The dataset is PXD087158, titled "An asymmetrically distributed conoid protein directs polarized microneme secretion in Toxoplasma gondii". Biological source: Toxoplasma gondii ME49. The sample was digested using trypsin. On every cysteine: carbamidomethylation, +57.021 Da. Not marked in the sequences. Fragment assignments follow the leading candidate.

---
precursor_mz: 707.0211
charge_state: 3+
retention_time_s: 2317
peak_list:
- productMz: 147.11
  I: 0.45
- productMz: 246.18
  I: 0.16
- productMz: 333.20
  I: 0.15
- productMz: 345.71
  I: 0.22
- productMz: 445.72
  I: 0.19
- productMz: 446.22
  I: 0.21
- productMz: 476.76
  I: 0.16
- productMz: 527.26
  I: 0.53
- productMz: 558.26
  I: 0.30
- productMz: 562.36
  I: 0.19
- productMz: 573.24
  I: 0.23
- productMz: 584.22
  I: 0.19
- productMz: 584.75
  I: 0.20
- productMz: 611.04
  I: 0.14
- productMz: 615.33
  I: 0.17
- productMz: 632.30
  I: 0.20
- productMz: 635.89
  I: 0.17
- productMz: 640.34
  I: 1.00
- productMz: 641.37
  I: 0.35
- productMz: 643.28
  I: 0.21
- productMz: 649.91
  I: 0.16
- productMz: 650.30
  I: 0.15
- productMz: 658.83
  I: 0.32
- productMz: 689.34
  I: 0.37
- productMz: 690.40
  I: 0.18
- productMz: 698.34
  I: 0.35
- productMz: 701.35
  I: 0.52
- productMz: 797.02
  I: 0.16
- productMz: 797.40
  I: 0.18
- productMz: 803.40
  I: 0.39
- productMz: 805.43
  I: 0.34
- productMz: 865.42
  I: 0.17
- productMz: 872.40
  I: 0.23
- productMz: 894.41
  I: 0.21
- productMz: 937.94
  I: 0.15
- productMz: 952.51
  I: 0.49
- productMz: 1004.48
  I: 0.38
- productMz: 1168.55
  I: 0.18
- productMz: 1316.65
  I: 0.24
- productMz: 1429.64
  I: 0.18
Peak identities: b6 at 640.34, b5 at 527.26, p-NH3+++ at 701.35, y8 at 952.51, y1 at 147.11, b7 at 803.40, b9 at 1004.48, y7 at 805.43, y11++ at 658.83, y11 at 1316.65, y6++ at 345.71, b8++ isotope at 446.22, b8++ at 445.72, b12 at 1429.64, y2 at 246.18, y8++ at 476.76, y16-NH3++ at 937.94
Call: RAPSDIYSNYFDKQTSVK
Confidence: secure, 99%
Modifications: none
Molecular formula: C94H143N25O31
Theoretical neutral mass: 2118.0382 Da
Mass error: +1.6 ppm
Intensity explained: 55%
Backbone bonds with an ion: 10 of 17
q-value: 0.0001
Organism: Toxoplasma gondii
Neutral mass: 2118.041 Da